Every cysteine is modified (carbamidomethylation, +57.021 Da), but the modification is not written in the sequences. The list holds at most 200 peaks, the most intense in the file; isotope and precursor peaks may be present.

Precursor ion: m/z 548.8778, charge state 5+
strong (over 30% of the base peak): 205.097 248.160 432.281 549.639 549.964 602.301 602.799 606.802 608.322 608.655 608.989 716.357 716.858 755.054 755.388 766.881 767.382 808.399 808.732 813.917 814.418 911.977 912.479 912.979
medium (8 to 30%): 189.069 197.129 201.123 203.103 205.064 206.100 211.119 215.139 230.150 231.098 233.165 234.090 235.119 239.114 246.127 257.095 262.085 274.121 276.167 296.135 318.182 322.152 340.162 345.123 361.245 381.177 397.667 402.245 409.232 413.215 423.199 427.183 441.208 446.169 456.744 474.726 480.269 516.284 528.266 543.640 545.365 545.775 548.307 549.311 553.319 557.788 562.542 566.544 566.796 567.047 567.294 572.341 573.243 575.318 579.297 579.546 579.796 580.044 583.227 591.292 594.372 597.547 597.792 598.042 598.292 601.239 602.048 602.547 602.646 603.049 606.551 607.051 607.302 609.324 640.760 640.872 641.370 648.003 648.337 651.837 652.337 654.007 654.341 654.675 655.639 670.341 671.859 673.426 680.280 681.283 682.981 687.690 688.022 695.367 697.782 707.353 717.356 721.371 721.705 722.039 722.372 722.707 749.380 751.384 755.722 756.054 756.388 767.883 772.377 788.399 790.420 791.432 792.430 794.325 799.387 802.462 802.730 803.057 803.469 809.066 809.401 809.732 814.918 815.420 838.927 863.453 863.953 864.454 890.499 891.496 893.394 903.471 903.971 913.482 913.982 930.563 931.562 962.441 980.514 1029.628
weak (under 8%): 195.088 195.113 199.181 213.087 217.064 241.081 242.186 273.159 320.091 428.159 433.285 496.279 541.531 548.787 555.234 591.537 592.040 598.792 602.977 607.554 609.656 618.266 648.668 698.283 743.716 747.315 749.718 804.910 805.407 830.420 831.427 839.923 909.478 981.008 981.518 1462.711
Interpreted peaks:
y16++	911.977
y16++ 13C	912.479
y16+++	608.322
b2	205.097
y2	248.160
y21+++ 13C	808.732
y16+++ 13C	608.655
y16++ 13C2	912.979
y14++	813.917
y20+++ 13C	755.388
y14++ 13C	814.418
y20+++	755.054
y21+++	808.399
y16+++ 13C2	608.989
y4	432.281
y19+++	721.371
y17+++ 13C	654.341
y20+++ 13C2	755.722
y8	930.563
y16++ 13C3	913.482
y16+++ 13C3	609.324
y14++ 13C2	814.918
y19+++ 13C	721.705
y21+++ 13C2	809.066
y3	361.245
y17+++	654.007
y20+++ 13C3	756.054
y7	802.462
y11++	640.872
y21+++ 13C3	809.401
y17+++ 13C2	654.675
TTH internal	340.162
y8 13C	931.562
y2-H2O	230.150
TTTH internal	441.208
y9	1029.628
y5	545.365
VGCE internal	446.169
y15++	863.453
y15++ 13C2	864.454
y15++ 13C	863.953
y17++	980.514
y19+++ 13C2	722.039
b3	318.182
y10++	572.341
y7 13C	803.469
y11++ 13C	641.370
y16-NH3++ 13C	903.971
y18+++	687.690
y18+++ 13C	688.022
y19+++ 13C3	722.372
TTH-H2O internal	322.152
y14++ 13C3	815.420
y16-NH3++	903.471
b2 13C	206.100
y6	673.426
PVGCEH internal	680.280
y14-NH3++	805.407
y4 13C	433.285
y17++ 13C2	981.518
y14-H2O++	804.910
y17++ 13C	981.008
Best hit: GFICTTTHPVGCEHNVKEQIALTK
Posterior probability: 99%
Formula: C118H190N34O37S2
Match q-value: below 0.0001
Protein's organism: Aliivibrio salmonicida
Measured neutral mass: 2739.353 Da

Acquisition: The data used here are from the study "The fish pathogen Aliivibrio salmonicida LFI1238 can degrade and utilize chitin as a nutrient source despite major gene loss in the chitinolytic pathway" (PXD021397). Species sampled: Aliivibrio salmonicida LFI1238. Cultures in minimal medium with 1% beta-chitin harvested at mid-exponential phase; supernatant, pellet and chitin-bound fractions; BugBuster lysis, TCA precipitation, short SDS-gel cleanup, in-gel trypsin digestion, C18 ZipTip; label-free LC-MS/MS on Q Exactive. Conditions of this sample: strain: LFI1238; medium: minimal medium with 1% beta-chitin as sole carbon source; time: mid-exponential phase. Protease used: trypsin. The measurements used Q Exactive as the mass spectrometer and HCD for fragmentation.